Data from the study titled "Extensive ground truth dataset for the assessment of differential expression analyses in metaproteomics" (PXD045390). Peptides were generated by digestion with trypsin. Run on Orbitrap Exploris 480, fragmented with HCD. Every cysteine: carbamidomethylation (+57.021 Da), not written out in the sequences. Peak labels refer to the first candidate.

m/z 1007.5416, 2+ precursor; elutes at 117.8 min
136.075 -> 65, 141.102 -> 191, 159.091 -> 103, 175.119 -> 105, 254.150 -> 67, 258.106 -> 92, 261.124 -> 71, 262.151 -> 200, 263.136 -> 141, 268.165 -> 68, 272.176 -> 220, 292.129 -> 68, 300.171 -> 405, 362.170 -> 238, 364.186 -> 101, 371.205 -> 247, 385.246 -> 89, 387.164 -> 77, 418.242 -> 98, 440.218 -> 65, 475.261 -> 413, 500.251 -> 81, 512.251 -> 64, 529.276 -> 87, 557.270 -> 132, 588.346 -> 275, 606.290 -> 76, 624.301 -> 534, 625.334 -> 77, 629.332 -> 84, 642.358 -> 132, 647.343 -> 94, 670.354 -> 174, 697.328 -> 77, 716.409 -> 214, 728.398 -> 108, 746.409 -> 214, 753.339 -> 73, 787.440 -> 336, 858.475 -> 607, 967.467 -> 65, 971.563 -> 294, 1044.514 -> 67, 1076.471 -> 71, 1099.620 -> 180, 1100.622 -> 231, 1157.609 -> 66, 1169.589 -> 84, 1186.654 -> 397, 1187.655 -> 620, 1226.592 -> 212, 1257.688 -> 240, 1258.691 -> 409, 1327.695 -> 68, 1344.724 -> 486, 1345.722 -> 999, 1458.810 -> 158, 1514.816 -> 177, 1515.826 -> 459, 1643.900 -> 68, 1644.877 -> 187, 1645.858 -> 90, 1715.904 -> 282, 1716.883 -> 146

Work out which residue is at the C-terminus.
Arginine, written R.

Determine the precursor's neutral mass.
Result 2013.069 Da; calc: (m/z − 1.00728) × 2.

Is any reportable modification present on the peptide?
Negative.

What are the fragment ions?
y1 +R (175.119) | y2 +S (262.151) | y4 +GV (418.242) | y5 +G (475.261) | y6 +L (588.346) | y7 +Q (716.409) | y8 +A (787.440) | y9 +A (858.475) | y10 +I (971.563) | y11 +Q (1099.620) | y12 +S (1186.654) | y13 +A (1257.688) | y14 +S (1344.724) | y16 +GL (1514.816) | b2 +LW (300.171) | b3 +A (371.205) | b4 +E (500.251) | b5 +G (557.270) | b6 +L (670.354) | y14-NH3 (1327.695) | a2 (272.176) | a5 (529.276) | a6 (642.358) | int WAE (387.164) | imm. W (159.091) | y11 isotope (1100.622)

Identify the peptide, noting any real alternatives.
LWAEGLSASQIAAQLGGVSR (99%)

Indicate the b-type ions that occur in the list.
b2, b3, b4, b5 and b6.

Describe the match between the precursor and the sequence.
Theory gives m/z 1007.5394; the error is then +2.1 ppm.

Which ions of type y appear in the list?
y1, y2, y4, y5, y6, y7, y8, y9, y10, y11, y12, y13, y14 and y16.

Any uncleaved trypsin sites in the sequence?
No, none.